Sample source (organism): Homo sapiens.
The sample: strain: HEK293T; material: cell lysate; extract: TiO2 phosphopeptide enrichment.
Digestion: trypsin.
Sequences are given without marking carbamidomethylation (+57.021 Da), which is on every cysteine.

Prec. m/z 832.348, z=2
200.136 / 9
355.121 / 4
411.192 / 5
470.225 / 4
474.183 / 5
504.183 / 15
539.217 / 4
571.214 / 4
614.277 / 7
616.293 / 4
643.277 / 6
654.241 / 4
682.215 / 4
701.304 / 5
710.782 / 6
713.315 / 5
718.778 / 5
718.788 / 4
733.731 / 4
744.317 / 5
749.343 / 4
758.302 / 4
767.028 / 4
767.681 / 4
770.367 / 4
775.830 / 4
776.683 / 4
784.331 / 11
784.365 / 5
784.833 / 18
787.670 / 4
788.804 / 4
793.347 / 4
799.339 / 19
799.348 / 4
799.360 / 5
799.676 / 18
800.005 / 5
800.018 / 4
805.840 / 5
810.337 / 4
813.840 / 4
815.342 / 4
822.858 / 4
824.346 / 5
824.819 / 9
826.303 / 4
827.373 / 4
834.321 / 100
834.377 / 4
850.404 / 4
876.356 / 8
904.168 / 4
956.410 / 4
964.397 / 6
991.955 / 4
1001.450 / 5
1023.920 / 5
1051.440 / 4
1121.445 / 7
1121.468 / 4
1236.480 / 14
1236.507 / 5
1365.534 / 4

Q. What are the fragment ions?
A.
- a(2), 200.136
- b(4)-17, 411.192
- y(4), 504.183
- b(6), 614.277
- b(7), 701.304
- y(14)(2+), 718.778
- y(8), 876.356
- y(11), 1121.445
- y(12), 1236.480
- y(13), 1365.534

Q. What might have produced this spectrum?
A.
1) NLAEDASSTEAAGGY(+79.97)K - high, 99%

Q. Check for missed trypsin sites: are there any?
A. Count: 0.

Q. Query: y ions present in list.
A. y4, y8, y11, y12, y13 and y14.

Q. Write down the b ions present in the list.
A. b6 and b7.

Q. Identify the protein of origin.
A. Rho guanine nucleotide exchange factor 11 (ARHGEF11, O15085), residues 1306 to 1321.